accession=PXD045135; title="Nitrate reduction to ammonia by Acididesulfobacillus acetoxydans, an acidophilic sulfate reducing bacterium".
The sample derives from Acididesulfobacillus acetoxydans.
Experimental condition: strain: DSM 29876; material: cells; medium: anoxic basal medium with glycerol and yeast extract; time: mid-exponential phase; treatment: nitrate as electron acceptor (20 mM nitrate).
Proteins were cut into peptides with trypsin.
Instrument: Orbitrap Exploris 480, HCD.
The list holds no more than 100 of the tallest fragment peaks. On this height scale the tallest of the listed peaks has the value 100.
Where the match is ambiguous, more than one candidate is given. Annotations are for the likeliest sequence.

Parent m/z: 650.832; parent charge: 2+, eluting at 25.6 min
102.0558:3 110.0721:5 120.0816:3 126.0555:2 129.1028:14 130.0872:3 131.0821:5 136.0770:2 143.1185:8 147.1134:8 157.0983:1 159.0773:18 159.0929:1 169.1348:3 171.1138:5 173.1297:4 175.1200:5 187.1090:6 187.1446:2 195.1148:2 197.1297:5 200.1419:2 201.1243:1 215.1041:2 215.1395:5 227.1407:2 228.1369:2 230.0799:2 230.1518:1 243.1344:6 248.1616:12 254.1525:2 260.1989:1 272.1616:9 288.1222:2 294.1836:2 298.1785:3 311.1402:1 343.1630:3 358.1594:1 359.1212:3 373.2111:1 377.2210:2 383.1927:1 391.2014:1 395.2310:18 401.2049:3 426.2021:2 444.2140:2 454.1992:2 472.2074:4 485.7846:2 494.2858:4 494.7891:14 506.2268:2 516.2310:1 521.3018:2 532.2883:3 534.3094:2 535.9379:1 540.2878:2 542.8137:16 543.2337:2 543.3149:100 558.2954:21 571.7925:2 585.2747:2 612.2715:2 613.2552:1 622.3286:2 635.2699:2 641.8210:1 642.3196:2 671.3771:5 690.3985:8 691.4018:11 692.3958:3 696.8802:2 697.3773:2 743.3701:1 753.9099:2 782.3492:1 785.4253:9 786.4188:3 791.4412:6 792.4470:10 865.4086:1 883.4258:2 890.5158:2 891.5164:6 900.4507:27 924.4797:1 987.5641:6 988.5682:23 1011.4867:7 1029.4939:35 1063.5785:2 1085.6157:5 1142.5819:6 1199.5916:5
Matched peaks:
  1029.49 y8
  900.45 y7
  558.30 y4
  159.08 b2
  395.23 y3
  129.10 y1-H2O
  248.16 y2
  785.43 y6
  272.16 b3
  147.11 y1
  1011.49 y8-H2O
  1142.58 y9
  131.08 a2
  671.38 y5
  1199.59 y10
  472.21 int. LEDN
  359.12 int. EDN
  120.08 immonium F
  130.09 y1-NH3
  343.16 int. DNI
  102.06 immonium E
  401.20 b4
  136.08 immonium Y
  254.15 b3-H2O
  571.79 y9^2+
  506.23 int. DNIY
  377.22 y3-H2O
  883.43 y7-NH3
  642.32 prec-NH3^2+
  540.29 y4-H2O
  612.27 b6-H2O
  230.15 y2-H2O
  383.19 b4-H2O
  391.20 int. NIY
  613.26 b6-NH3
  641.82 prec-H2O^2+
  373.21 a4
  516.23 b5
Call: TGLEDNIYFTK, 0.99
PTMs: none
Monoisotopic mass: 1299.6347 Da
Matched intensity: 42%
Bonds covered: 10 of 10
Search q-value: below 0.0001
Protein: 3-keto-5-aminohexanoate cleavage enzyme (DEACI_2076, A0A8S0X569)
Position in protein: 224-234
Taxon: Acididesulfobacillus acetoxydans
Neutral mass: 1299.649 Da
Order not fixed by the main ion series: none
Further peaks fit a co-eluting peptide: DVPPVTPYAALR, 2+, precursor 649.86. Ions: y1 175.12, b2 215.10, y6 690.40, y7 791.44, y8 890.52, y9 987.56